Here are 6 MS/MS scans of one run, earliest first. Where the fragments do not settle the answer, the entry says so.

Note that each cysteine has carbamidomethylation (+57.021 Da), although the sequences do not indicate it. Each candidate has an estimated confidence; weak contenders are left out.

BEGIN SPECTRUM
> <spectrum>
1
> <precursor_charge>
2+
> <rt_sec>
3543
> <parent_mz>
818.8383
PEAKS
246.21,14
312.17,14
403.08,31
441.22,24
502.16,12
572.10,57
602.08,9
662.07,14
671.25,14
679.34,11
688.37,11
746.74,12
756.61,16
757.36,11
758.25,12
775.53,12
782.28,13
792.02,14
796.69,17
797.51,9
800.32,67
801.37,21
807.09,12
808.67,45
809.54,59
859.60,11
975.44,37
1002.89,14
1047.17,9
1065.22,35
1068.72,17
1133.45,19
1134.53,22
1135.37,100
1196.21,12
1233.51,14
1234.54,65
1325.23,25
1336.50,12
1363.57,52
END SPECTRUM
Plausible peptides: {"CIEVCCGSVMEMR[Label:13C(6)]": "very strong, 99%"}
Share of listed intensity explained: 59%; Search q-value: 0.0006; From protein: Sodium/potassium-transporting ATPase subunit alpha-1 (Atp1a1, Q8VDN2)
Matched peaks:
- 246.21: a2
- 312.17: y2
- 403.08: b3
- 441.22: y3
- 502.16: b4
- 572.10: y4
- 662.07: b5
- 671.25: y5
- 758.25: y6
- 809.54: parent-H2O(2+)
- 975.44: y8
- 1065.22: b9
- 1135.37: y9
- 1196.21: b10
- 1234.54: y10
- 1325.23: b11
- 1363.57: y11

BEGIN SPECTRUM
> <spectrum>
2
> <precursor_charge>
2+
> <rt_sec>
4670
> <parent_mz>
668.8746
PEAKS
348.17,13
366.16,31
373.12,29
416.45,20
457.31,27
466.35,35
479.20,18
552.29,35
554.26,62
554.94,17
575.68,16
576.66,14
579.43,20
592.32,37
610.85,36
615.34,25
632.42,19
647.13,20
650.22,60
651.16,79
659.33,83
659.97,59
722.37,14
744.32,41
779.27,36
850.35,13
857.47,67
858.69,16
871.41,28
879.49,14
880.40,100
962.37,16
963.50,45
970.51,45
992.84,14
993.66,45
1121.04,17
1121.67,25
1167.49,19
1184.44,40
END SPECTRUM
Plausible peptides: {"TNQLTEALEAIK[Label:13C(6)]": "very strong, 99%"}
Share of listed intensity explained: 38%; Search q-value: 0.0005; From protein: Golgb1 protein (Golgb1, B2RWW2)
Matched peaks:
- 457.31: b4
- 466.35: y4
- 579.43: y5
- 632.42: y6-H2O
- 650.22: y6
- 659.97: parent-H2O(2+)
- 779.27: y7
- 871.41: b8
- 880.40: y8
- 993.66: y9
- 1121.67: y10
- 1167.49: b11-NH3
- 1184.44: b11

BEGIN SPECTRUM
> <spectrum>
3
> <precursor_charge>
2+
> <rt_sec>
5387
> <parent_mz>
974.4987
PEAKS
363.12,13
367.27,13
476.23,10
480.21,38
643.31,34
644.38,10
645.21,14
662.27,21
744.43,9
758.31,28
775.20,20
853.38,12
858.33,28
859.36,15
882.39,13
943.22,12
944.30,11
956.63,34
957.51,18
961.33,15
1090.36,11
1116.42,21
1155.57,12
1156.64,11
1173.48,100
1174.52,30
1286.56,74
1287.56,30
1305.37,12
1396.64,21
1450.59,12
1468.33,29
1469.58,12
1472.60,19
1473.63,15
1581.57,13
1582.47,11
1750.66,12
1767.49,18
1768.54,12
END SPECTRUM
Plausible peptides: {"ALYSNILGEENTYLWR[Label:13C(6)]": "very strong, 99%"}
Share of listed intensity explained: 80%; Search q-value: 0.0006; From protein: Solute carrier family 25 member 3 (Slc25a3, Q8VEM8)
Matched peaks:
- 367.27: y2
- 480.21: y3
- 643.31: y4
- 644.38: y4 13C
- 645.21: b6-NH3
- 662.27: b6
- 744.43: y5
- 758.31: b7-NH3
- 775.20: b7
- 858.33: y6
- 859.36: y6 13C
- 882.39: y14(2+)
- 943.22: b9-H2O
- 961.33: b9
- 1090.36: b10
- 1116.42: y8
- 1155.57: y9-H2O
- 1156.64: y9-H2O 13C
- 1173.48: y9
- 1174.52: y9 13C
- 1286.56: y10
- 1287.56: y10 13C
- 1305.37: b12
- 1450.59: b13-H2O
- 1468.33: b13
- 1581.57: b14
- 1582.47: b14 13C
- 1750.66: b15-NH3
- 1767.49: b15
- 1768.54: b15 13C

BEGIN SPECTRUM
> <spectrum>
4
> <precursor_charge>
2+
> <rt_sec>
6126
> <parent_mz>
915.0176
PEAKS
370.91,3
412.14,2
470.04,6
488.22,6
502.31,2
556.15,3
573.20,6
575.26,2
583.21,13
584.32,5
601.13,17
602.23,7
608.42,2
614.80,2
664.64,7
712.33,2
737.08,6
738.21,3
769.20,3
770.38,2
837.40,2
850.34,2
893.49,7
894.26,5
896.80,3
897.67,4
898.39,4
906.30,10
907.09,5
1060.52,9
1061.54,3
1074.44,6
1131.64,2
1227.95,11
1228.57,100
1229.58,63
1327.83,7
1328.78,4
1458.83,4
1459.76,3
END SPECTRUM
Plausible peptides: {"LSGIMVPAPIQDLEALR[Label:13C(6)]": "strong, 90%"}
Share of listed intensity explained: 71%; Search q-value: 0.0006; From protein: Ataxin-10 (Atxn10, P28658)
Matched peaks:
- 502.31: b5
- 573.20: a6
- 583.21: b6-H2O
- 584.32: b6-H2O 13C
- 601.13: b6
- 602.23: b6 13C
- 769.20: b8
- 770.38: b8 13C
- 850.34: y7
- 1060.52: y9
- 1061.54: y9 13C
- 1131.64: y10
- 1228.57: y11
- 1229.58: y11 13C
- 1327.83: y12
- 1328.78: y12 13C
- 1458.83: y13
- 1459.76: y13 13C

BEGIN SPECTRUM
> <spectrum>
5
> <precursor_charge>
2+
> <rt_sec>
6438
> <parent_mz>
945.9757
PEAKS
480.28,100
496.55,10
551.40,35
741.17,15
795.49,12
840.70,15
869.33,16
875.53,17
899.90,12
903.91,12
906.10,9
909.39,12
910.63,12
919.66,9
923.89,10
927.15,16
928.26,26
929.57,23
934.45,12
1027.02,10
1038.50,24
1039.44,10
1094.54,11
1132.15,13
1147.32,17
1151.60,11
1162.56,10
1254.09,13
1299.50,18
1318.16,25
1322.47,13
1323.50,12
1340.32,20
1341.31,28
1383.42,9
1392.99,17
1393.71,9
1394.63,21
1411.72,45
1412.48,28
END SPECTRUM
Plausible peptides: {"AGFSETFLNEMIAPVMK[Label:13C(6)]": "strong, 90%"}
Share of listed intensity explained: 40%; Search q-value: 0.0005; From protein: Prenylcysteine oxidase 1 (Pcyox1, Q9CQF9)
Matched peaks:
- 480.28: y4
- 551.40: y5
- 795.49: y7
- 1038.50: y9
- 1039.44: y9 13C
- 1151.60: y10
- 1322.47: b12-H2O
- 1323.50: b12-H2O 13C
- 1393.71: b13-H2O
- 1394.63: b13-NH3
- 1411.72: b13

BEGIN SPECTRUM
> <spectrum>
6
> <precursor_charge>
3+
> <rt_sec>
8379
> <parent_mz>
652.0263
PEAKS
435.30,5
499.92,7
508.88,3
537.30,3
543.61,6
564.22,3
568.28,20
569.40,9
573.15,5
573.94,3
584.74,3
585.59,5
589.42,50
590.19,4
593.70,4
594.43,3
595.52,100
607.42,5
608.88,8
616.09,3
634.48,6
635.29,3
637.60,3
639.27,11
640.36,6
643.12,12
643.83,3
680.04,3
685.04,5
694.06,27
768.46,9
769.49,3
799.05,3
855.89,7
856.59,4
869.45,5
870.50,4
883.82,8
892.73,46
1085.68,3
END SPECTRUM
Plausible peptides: {"VAPEEHPVLLTEAPLNPK": "very weak, 35%", "VAPDEHPILLTEAPLNPK": "very weak, 10%", "something unlisted": "weak, 55%"}
More than one sequence is compatible with the scan.
Matched peaks (first sequence):
- 568.28: y5
- 569.40: y5 13C
- 595.52: y16(3+)
- 639.27: y6
- 694.06: b13(2+)
- 768.46: y7
- 769.49: y7 13C
- 799.05: b15(2+)
- 855.89: b16(2+)
- 869.45: y8
- 883.82: y16-H2O(2+) or y16-NH3(2+)
- 892.73: y16(2+)
- 1085.68: b10

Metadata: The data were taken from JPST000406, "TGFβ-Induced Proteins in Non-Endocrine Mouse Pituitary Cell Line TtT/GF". Derived from Mus musculus. Sample conditions: strain: TtT/GF; material: cultured cells; silac mix: vehicle (light) and TGFβ (heavy); fraction: fraction 4. Digestion: trypsin. Mass spectrometer used: LTQ Orbitrap. The fragment scans are low resolution (about ±0.5 m/z).